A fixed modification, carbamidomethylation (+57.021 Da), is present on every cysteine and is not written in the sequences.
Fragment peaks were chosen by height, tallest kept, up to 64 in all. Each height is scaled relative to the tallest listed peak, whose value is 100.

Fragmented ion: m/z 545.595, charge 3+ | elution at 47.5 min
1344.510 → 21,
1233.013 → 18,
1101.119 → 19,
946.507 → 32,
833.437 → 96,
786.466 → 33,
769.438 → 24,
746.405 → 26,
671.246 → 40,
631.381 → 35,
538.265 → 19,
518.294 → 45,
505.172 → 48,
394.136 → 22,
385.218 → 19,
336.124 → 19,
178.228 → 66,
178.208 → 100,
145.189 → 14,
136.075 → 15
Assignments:
518.294 y3 +K(+114.04)EK
631.381 y4 +I
746.405 y5 +D
833.437 y6 +S
505.172 b4
671.246 b6-H2O
Best hit: CSEQPSISDIK(+114.04)EK (confidence 0.85) or CSEQPSISDIKEK(+114.04) (confidence 0.10)
PTMs: a diglycine remnant of ubiquitin on K11; Molecular formula: C66H111N19O27S; Calculated mass: 1633.7618 Da; Share of listed intensity explained: 41%; Backbone bonds with an ion: 5 of 12; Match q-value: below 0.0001; Organism: Homo sapiens; Observed mass: 1633.763 Da

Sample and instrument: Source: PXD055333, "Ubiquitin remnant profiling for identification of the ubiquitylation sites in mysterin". The biological source of the sample is Homo sapiens. The sample: strain: HEK293T; material: cells; genotype: mysterin RING finger and ATPase mutant (H4014N/K2426A/K2775A) overexpression; extract: K-ε-GG ubiquitin remnant peptide enrichment. Proteolysis: trypsin. Run on Orbitrap Fusion Lumos, fragmented with HCD.